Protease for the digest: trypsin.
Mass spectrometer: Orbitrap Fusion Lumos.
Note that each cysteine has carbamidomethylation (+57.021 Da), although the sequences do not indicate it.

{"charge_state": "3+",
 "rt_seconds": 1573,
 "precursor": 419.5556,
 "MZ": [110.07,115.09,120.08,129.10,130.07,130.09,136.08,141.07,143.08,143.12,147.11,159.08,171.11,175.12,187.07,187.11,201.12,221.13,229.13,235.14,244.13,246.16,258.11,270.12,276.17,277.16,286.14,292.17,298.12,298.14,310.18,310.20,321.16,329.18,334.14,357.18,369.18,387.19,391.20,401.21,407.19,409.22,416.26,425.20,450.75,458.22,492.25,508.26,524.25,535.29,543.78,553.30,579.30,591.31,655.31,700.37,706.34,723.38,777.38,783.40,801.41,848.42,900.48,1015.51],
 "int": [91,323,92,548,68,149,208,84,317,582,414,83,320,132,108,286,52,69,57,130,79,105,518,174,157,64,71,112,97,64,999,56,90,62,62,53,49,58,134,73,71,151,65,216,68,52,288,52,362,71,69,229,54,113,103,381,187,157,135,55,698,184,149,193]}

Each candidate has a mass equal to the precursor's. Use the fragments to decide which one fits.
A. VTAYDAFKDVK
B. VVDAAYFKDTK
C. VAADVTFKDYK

Best fit: C
The matched b and y ions number 3 for A, 4 for B and 15 for C.

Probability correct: 0.99
Interpreted peaks:
mz,ion
147.11,y1
310.18,y2
425.20,y3
553.30,y4
700.37,y5
801.41,y6
401.21,y6^2+
900.48,y7
450.75,y7^2+
1015.51,y8
508.26,y8^2+
543.78,y9^2+
579.30,y10^2+
171.11,b2
357.18,b4
129.10,y1-H2O
130.09,y1-NH3
292.17,y2-H2O
407.19,y3-H2O
535.29,y4-H2O
783.40,y6-H2O
143.12,a2
329.18,a4
115.09,internal-AA-CO
143.08,internal-AA
159.08,internal-AD-CO
187.07,internal-AD
201.12,internal-VT
244.13,internal-KD
258.11,internal-AAD
276.17,internal-FK
286.14,internal-ADV
387.19,internal-ADVT
391.20,internal-FKD
492.25,internal-TFKD
120.08,Imm-F
136.08,Imm-Y